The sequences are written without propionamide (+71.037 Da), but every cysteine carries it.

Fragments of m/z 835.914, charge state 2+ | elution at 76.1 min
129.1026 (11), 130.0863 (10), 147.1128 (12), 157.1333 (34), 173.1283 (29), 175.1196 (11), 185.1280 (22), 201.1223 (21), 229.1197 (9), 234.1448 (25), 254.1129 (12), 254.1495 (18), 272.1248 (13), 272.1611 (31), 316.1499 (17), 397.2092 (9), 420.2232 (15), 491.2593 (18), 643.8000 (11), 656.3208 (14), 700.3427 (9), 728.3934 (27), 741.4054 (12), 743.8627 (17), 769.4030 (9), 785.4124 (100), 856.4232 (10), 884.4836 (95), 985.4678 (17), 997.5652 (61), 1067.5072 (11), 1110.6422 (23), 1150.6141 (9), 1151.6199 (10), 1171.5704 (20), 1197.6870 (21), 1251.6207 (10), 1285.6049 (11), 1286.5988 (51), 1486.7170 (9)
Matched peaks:
147.1128,y1 +K
234.1448,y2 +S
420.2232,y3 +W
491.2593,y4 +A
741.4054,y6 +HL
856.4232,y7 +D
985.4678,y8 +E
1171.5704,y10 +SV
1286.5988,y11 +D
643.8000,y11++
700.3427,y12++ +I
1486.7170,y13 +S
743.8627,y13++
185.1280,b2 +AL
272.1611,b3 +S
1067.5072,b10
1251.6207,b12 +LA
129.1026,y1-H2O
130.0863,y1-NH3
254.1495,b3-H2O
157.1333,a2
173.1283,internal LS-CO
201.1223,internal LS
229.1197,internal ID
316.1499,internal SID
Proposed peptide: ALSIDSVEDHLAWSK, probable
Modified residues: none
Formula: C74H115N19O25
Calculated monoisotopic mass: 1669.8312 Da
Intensity explained: 51%
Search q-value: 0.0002
Termini: one end was not made by the enzyme
Residues the ladder does not order: A1-L2, S6-V7

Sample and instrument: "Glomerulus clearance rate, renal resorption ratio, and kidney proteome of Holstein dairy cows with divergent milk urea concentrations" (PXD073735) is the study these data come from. In terms of species, the sample is from Bos taurus. Sample conditions: strain: German Holstein; material: kidney cortex and medulla; medium: total mixed ration, 15% crude protein. The proteins underwent trypsin digestion. MS used: Q Exactive HF.